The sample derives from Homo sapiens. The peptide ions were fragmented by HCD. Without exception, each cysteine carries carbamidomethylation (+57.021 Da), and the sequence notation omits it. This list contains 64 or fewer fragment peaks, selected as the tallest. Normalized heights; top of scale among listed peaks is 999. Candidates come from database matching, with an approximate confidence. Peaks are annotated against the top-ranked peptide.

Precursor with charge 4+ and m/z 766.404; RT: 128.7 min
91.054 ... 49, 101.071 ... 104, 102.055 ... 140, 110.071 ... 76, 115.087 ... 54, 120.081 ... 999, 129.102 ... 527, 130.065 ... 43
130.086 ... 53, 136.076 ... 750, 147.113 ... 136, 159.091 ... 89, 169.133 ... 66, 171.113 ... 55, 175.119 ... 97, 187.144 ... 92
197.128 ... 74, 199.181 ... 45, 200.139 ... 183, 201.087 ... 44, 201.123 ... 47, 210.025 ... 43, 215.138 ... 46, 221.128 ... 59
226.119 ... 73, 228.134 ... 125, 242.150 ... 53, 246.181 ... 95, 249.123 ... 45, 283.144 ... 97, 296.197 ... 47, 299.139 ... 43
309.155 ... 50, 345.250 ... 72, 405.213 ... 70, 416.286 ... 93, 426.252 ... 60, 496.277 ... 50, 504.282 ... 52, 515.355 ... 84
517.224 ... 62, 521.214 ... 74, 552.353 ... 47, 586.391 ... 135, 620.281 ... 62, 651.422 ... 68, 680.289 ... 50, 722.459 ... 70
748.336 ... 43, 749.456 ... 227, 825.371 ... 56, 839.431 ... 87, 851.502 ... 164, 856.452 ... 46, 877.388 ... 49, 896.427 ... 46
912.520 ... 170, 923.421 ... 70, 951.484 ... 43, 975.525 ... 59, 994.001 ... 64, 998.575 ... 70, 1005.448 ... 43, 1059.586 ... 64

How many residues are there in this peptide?
Peptide length = 27 residues.

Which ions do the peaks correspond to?
y(1) +K = 147.11; y(2) +V = 246.18; y(3) +V = 345.25; y(4) +A = 416.29; y(5) +V = 515.36; y(6) +A = 586.39; y(7) +Y = 749.46; y(8) +Y = 912.52; y(9) +F = 1059.59; y(17)^2 = 951.48; b(2) +NL = 228.13; b(5) +KPV = 552.35; b(6) +V = 651.42; b(7) +A = 722.46; b(8) +E = 851.50; b(8)^2 = 426.25; b(9) +F = 998.58; b(15)^2 = 839.43; y(1)-H2O = 129.10; y(1)-NH3 = 130.09; b(18)-NH3^2 = 994.00; a(2) = 200.14; PV-CO internal = 169.13; VA internal = 171.11; PV internal = 197.13; AE internal = 201.09; TF-CO internal = 221.13; PQ internal = 226.12; AVA internal = 242.15; TF internal = 249.12; PVV internal = 296.20; YAVA internal = 405.21; PVVAE internal = 496.28; imm. Q = 101.07; imm. E = 102.06; imm. F = 120.08; imm. Y = 136.08

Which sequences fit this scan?
NLKPVVAEFYGSKEDPQTFYYAVAVVK (99%)

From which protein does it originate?
Serotransferrin (TF, P02787), residues 95 to 121.

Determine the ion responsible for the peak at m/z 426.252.
That's b(8)^2 at m/z 426.252, in other words the first 8 residues (NLKPVVAE), charge 2+.

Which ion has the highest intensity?
The peak at m/z 120.081 comes from imm. F, that is, the immonium ion of phenylalanine.

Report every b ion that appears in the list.
b2, b5, b6, b7, b8, b9 and b15.